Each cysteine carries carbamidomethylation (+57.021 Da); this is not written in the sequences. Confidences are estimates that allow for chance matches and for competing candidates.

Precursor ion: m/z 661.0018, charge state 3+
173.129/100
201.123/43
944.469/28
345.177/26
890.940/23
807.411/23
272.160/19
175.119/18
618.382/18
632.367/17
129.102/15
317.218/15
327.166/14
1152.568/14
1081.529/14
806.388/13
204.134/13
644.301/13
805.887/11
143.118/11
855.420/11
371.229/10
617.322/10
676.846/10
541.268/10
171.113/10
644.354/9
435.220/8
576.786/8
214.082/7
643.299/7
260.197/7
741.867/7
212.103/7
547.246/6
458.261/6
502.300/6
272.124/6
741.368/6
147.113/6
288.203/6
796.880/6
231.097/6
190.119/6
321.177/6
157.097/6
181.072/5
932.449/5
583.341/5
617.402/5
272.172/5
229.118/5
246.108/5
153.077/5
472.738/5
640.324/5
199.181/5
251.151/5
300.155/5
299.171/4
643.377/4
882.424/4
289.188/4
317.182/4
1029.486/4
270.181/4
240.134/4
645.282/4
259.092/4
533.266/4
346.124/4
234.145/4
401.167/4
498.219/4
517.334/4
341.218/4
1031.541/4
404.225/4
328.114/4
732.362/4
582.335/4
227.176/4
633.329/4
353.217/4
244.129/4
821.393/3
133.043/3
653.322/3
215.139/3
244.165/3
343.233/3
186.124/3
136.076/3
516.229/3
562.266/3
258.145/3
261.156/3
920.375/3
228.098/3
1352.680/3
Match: TVAVEESIAHHYNNQIR (firm)
Modified residues: none
Elemental formula: C85H133N27O28
Theoretical neutral mass: 1979.9813 Da
Source protein: NADPH-dependent 3-demethoxyubiquinone 3-hydroxylase, mitochondrial (COQ7, Q99807)
Protein positions: 138-154
Species: Homo sapiens
Precursor neutral mass: 1979.984 Da
Labelled peaks:
| m/z | ion |
|---|---|
| 136.076 | immonium Y |
| 143.118 | internal-VA-CO |
| 171.113 | internal-VA |
| 173.129 | a2+ |
| 175.119 | y1+ |
| 201.123 | b2+ |
| 229.118 | internal-VE |
| 231.097 | internal-EE-CO |
| 244.165 | a3+ |
| 259.092 | internal-EE |
| 270.181 | internal-VAV |
| 272.160 | b3+ |
| 288.203 | y2+ |
| 300.155 | internal-AVE |
| 328.114 | internal-EES-H2O |
| 343.233 | a4+ |
| 346.124 | internal-EES |
| 353.217 | b4-H2O+ |
| 371.229 | b4+ |
| 472.738 | y7++ |
| 541.268 | y8++ |
| 576.786 | y9++ |
| 633.329 | y10++ |
| 676.846 | y11++ |
| 732.362 | y12-H2O++ |
| 741.368 | y12++ |
| 741.867 | y12++ iso1 |
| 796.880 | y13-H2O++ |
| 805.887 | y13++ |
| 806.388 | y13++ iso1 |
| 807.411 | y6+ |
| 855.420 | y14++ |
| 882.424 | y15-NH3++ |
| 890.940 | y15++ |
| 944.469 | y7+ |
| 1081.529 | y8+ |
| 1152.568 | y9+ |
| 1352.680 | y11+ |

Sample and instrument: The specimen is from Homo sapiens. Sample conditions: clinical group: histologically normal; time: adult; material: monocytes; extract: basic reversed-phase peptide fractionation; method: basic reversed-phase fractionation, LTQ Orbitrap Elite; fraction: 02. Fragmentation was done with HCD.